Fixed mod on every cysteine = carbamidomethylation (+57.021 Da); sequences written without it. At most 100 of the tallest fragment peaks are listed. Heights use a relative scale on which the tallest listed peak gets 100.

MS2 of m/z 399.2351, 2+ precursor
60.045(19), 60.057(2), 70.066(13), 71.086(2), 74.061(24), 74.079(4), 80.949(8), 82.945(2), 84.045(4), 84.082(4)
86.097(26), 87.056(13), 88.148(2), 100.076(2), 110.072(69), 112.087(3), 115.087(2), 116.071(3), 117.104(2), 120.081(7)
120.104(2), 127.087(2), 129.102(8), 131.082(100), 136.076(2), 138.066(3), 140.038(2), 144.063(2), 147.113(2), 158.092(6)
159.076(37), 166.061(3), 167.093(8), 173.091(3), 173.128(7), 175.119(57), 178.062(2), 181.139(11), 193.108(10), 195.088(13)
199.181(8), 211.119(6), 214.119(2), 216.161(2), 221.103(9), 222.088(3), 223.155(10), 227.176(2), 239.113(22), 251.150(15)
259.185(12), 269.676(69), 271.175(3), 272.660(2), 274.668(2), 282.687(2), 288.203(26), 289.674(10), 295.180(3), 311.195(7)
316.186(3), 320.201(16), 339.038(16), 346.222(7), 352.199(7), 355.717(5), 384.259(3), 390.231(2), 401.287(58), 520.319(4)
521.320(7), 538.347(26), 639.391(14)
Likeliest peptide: SATHLLR
Posterior probability: 0.99
Competing matches: none close
Monoisotopic mass: 796.4555 Da
Bonds covered: 6 of 6
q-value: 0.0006
Measured neutral mass: 796.456 Da
Residues the ladder does not order: none
Peak labels: 60.05 -> a1, 74.06 -> immonium T, 86.10 -> immonium L/I, 110.07 -> immonium H, 112.09 -> immonium R-NH3, 131.08 -> a2, 158.09 -> y1-NH3, 159.08 -> b2, 173.09 -> int AT, 175.12 -> y1, 199.18 -> int LL-CO, 211.12 -> int TH-CO, 221.10 -> int TH-H2O, 223.16 -> int HL-CO, 227.18 -> int LL, 239.11 -> int TH, 251.15 -> int HL, 269.68 -> y4^2, 271.18 -> y2-NH3, 288.20 -> y2, 311.20 -> y5-H2O^2, 320.20 -> y5^2, 352.20 -> int THL, 355.72 -> y6^2, 384.26 -> y3-NH3, 390.23 -> p-H2O^2, 401.29 -> y3, 521.32 -> y4-NH3, 538.35 -> y4, 639.39 -> y5

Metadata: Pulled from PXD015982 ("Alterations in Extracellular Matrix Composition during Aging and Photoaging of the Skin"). The sample is from Homo sapiens. Recorded for this sample: material: skin, inner arm (sun-protected); extract: cellular fraction (NaCl/CHAPS). Protease for the digest: trypsin. Measured on LTQ Orbitrap Velos.